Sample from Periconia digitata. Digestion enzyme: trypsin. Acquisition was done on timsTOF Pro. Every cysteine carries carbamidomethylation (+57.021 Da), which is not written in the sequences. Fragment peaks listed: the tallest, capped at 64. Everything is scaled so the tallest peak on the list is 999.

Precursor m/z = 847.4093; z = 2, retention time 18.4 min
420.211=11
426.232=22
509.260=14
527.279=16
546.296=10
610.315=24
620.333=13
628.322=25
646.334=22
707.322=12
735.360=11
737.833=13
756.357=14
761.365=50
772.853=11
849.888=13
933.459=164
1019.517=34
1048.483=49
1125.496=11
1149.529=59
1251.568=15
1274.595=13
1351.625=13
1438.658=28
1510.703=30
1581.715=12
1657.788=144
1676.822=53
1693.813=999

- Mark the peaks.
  {"620.333": "y6", "735.360": "y7", "933.459": "y9", "1048.483": "y10", "1149.529": "y11", "1351.625": "y13", "1438.658": "y14", "646.334": "b7", "761.365": "b8", "1274.595": "b13", "426.232": "b5-H2O", "527.279": "b6-H2O", "628.322": "b7-H2O", "1693.813": "p"}

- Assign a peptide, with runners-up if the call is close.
  - IAASTTTDPTDLSASSR, 0.99